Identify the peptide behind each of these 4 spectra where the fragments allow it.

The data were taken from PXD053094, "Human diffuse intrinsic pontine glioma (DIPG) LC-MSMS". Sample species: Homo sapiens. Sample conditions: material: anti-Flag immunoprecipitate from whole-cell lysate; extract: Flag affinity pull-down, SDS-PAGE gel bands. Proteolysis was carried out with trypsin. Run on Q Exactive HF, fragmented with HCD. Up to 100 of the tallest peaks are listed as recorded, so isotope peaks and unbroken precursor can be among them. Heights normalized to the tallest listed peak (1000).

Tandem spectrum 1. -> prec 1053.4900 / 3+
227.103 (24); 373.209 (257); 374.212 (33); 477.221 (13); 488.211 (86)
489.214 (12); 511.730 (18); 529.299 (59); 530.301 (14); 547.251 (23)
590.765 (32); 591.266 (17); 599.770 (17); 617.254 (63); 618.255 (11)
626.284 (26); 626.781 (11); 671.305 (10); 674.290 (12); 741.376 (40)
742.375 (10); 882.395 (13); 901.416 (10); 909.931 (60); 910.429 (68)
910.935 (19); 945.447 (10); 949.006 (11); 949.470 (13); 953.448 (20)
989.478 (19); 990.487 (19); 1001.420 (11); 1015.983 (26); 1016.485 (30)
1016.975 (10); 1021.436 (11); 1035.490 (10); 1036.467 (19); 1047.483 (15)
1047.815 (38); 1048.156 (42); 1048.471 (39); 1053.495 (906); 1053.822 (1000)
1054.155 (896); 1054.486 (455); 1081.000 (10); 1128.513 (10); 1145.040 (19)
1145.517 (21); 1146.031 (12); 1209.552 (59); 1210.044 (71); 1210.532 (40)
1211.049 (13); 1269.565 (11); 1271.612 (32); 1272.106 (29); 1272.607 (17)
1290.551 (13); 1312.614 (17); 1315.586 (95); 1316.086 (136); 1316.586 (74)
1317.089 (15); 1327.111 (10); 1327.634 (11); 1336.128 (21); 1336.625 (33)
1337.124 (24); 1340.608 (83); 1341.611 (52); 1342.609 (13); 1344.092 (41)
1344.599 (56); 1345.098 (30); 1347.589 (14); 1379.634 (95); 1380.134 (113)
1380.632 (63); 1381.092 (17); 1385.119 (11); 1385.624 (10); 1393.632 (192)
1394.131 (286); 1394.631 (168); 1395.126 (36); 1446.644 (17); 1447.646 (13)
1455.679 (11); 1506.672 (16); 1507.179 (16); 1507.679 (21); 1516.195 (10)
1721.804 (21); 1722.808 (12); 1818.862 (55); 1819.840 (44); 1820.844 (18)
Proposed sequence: RSEDEPPAASASAAPPPQRDEEEPDGVPEK
Confidence: 99%
Lower-ranked matches: none in contention
Protein match: PRKC apoptosis WT1 regulator protein (PAWR, Q96IZ0)
Measured neutral mass: 3157.448 Da
Order not shown by the fragments: R1-D4, P6-A8, S10-S12, P16-D20, P24-D25, P28-E29
Matched peaks: 227.103: int(EP), 373.209: y3, 374.212: y3 13C, 477.221: b9^2+, 488.211: b4, 489.214: b4 13C, 511.730: b10-H2O^2+, 529.299: y5, 530.301: y5 13C, 547.251: b11-H2O^2+, 590.765: b12-H2O^2+, 591.266: b12-H2O^2+ 13C, 599.770: b12^2+, 617.254: b5, 618.255: b5 13C, 626.284: b13-H2O^2+, 626.781: b13-H2O^2+ 13C, 741.376: y7, 742.375: y7 13C, 882.395: b8, 901.416: y16-NH3^2+, 909.931: y16^2+, 910.429: y16^2+ 13C, 910.935: y16^2+ 13C2, 945.447: y17^2+, 949.470: b19-H2O^2+, 953.448: b9, 1015.983: b20^2+, 1016.485: b20^2+ 13C, 1047.483: p-H2O^3+, 1047.815: p-NH3^3+, 1048.156: p-NH3^3+ 13C, 1053.495: p^3+, 1053.822: p^3+ 13C, 1054.155: p^3+ 13C2, 1054.486: p^3+ 13C3, 1128.513: y10, 1145.040: b22^2+, 1209.552: b23^2+, 1210.044: b23^2+ 13C, 1269.565: b13, 1271.612: y25^2+, 1272.106: y25^2+ 13C, 1272.607: y25^2+ 13C2, 1312.614: a14, 1315.586: b25^2+, 1316.086: b25^2+ 13C, 1316.586: b25^2+ 13C2, 1317.089: b25^2+ 13C3, 1327.111: y26-H2O^2+, 1327.634: y26-NH3^2+, 1336.128: y26^2+, 1336.625: y26^2+ 13C, 1337.124: y26^2+ 13C2, 1340.608: b14, 1341.611: b14 13C, 1342.609: b14 13C2, 1344.092: b26^2+, 1344.599: b26^2+ 13C, 1345.098: b26^2+ 13C2, 1385.119: b27-NH3^2+, 1385.624: b27-NH3^2+ 13C, 1393.632: b27^2+, 1394.131: b27^2+ 13C, 1394.631: b27^2+ 13C2, 1395.126: b27^2+ 13C3, 1506.672: b29^2+, 1507.179: b29^2+ 13C, 1507.679: b29^2+ 13C2, 1721.804: y15, 1722.808: y15 13C, 1818.862: y16

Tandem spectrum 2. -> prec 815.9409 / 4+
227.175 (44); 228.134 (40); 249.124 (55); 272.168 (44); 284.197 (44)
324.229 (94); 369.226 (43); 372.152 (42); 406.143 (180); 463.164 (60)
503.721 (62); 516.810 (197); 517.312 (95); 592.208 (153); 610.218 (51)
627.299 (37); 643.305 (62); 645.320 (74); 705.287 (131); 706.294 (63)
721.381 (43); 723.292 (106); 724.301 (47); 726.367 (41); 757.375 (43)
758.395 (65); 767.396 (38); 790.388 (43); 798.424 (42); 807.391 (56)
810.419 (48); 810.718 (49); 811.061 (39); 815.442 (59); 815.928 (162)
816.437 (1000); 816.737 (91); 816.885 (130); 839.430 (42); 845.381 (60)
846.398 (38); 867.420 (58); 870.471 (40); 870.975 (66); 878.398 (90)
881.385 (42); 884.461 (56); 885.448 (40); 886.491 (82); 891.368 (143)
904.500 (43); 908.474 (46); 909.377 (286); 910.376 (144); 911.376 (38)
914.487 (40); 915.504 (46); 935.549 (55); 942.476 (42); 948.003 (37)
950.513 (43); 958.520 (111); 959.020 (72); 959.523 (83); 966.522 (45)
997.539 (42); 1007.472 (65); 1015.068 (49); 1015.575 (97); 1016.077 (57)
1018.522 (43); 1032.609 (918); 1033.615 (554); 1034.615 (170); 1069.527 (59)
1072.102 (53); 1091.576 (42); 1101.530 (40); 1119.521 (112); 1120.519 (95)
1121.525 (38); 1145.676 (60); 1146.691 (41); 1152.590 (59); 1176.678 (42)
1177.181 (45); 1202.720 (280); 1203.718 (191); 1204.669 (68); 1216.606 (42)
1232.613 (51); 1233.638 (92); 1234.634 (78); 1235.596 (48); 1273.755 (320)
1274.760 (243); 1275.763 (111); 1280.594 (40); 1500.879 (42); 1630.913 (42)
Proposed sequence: EFM[Oxidation]GELWPLLLSAQENIAGIPSAFLELKK
Confidence: 90%
Lower-ranked matches: none in contention
Protein match: Serine/arginine repetitive matrix protein 1 (SRRM1, Q8IYB3)
Measured neutral mass: 3259.734 Da
Order not shown by the fragments: E1-E5, P8-L9, S12-E15, N16-I17, S22-K29
Matched peaks: 227.175: int(LL), 228.134: int(NI), 249.124: a2, 324.229: int(PLL), 372.152: int(QEN), 406.143: b3-H2O, 463.164: b4-H2O, 516.810: y9^2+, 517.312: y9^2+ 13C, 592.208: b5-H2O, 610.218: b5, 645.320: int(PSAFLE), 705.287: b6-H2O, 706.294: b6-H2O 13C, 723.292: b6, 724.301: b6 13C, 845.381: b7-CH4SO, 870.471: y16-H2O^2+, 870.975: y16-NH3^2+, 881.385: a7, 891.368: b7-H2O, 909.377: b7, 910.376: b7 13C, 911.376: b7 13C2, 935.549: y8, 958.520: y18^2+, 959.020: y18^2+ 13C, 959.523: y18^2+ 13C2, 1015.068: y19^2+, 1015.575: y9-NH3, 1032.609: y9, 1033.615: y9 13C, 1034.615: y9 13C2, 1119.521: b9, 1120.519: b9 13C, 1121.525: b9 13C2, 1145.676: y10, 1176.678: y22^2+, 1177.181: y22^2+ 13C, 1202.720: y11, 1203.718: y11 13C, 1232.613: b10, 1273.755: y12, 1274.760: y12 13C, 1275.763: y12 13C2, 1500.879: y14

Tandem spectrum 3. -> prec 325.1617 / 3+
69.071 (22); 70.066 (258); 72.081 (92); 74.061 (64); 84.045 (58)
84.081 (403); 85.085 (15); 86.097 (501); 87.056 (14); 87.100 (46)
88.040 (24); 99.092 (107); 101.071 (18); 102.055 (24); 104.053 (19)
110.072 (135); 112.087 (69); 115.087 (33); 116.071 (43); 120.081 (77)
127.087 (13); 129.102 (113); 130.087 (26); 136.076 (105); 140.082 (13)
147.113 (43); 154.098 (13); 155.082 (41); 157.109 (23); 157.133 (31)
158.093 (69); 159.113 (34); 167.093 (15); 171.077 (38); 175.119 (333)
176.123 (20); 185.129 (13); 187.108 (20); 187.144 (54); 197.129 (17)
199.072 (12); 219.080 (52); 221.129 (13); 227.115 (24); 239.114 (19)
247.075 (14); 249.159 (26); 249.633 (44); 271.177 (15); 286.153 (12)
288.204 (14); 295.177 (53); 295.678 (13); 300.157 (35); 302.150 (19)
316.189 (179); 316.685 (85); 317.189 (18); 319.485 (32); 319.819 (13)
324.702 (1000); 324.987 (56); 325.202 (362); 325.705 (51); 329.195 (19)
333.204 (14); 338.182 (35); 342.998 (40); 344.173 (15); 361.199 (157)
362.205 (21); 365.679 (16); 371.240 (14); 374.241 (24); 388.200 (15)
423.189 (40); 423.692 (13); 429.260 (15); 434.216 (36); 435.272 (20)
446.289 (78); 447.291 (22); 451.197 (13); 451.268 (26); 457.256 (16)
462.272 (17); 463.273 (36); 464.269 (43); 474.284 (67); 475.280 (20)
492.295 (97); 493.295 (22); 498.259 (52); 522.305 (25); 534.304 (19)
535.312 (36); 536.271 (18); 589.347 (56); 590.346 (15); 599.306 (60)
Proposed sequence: KDMTHWR
Confidence: 99%
Lower-ranked matches: none in contention
Protein match: Dedicator of cytokinesis protein 7 (DOCK7, Q96N67)
Measured neutral mass: 972.463 Da
Order not shown by the fragments: none
Matched peaks: 74.061: imm T, 84.081: imm K-NH3, 85.085: imm K-NH3 13C, 88.040: imm D, 104.053: imm M, 110.072: imm H, 112.087: imm R-NH3, 157.109: y1-H2O, 158.093: y1-NH3, 175.119: y1, 176.123: y1 13C, 249.633: y3^2+, 300.157: y4^2+, 319.485: p-NH3^3+, 319.819: p-NH3^3+ 13C, 344.173: y2-NH3, 361.199: y2, 362.205: y2 13C, 365.679: y5^2+, 423.189: y6^2+, 423.692: y6^2+ 13C, 498.259: y3, 599.306: y4

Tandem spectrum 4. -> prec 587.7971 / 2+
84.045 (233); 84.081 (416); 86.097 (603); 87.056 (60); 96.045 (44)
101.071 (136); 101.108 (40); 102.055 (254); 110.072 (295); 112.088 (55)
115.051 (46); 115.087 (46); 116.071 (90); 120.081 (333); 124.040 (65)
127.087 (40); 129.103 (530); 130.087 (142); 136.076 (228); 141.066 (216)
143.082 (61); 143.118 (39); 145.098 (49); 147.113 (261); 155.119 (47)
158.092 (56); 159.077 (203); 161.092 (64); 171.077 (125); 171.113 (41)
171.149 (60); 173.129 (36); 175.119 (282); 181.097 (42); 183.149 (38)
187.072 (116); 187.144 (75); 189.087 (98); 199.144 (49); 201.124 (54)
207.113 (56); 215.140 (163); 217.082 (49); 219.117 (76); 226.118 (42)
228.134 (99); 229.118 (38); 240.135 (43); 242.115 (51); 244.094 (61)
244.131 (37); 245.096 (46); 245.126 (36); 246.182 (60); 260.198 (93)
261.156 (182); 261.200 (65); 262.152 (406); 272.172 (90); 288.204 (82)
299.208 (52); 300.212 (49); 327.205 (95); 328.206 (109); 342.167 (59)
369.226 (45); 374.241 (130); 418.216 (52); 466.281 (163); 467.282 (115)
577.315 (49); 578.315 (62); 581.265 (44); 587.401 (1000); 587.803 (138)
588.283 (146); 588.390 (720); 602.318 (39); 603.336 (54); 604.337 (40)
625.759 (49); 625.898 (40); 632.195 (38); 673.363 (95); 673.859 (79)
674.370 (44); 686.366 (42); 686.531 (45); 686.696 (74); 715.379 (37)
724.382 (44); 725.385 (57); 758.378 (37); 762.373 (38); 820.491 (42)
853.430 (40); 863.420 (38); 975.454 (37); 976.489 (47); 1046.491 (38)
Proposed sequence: KANYFFDAAK
Confidence: 65%
Lower-ranked matches: KDC[Carbamidomethyl]PVSNINK, probability 10%; none of these, probability 25%
The evidence is split between these peptides.
Measured neutral mass: 1173.580 Da
Matched peaks for the leading candidate: 84.081: imm K-NH3, 87.056: imm N, 101.108: a1, 120.081: imm F, 129.103: y1-H2O, 130.087: y1-NH3, 136.076: imm Y, 147.113: y1, 201.124: y2-NH3, 975.454: y8, 1046.491: y9